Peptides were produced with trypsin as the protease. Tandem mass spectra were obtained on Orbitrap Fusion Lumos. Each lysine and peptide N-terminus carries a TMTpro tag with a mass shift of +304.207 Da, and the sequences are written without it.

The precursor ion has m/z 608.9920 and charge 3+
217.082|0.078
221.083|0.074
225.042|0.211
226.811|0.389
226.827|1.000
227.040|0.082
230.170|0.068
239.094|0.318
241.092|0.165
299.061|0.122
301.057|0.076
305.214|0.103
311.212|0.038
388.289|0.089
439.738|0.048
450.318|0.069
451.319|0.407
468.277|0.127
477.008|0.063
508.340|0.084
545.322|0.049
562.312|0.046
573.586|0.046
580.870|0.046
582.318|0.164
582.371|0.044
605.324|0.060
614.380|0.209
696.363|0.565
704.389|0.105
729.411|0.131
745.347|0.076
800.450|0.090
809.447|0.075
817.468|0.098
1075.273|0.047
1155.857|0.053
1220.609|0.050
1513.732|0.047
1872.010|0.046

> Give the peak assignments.
451.319 (y1 +K), 614.380 (y2 +Y), 729.411 (y3 +D), 800.450 (y4 +A), 468.277 (b1 +Y), 582.318 (b2 +N), 696.363 (b3 +N), 809.447 (b4 +L), 305.214 (tag ion)

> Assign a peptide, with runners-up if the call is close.
1. YNNLSEADYK (99%)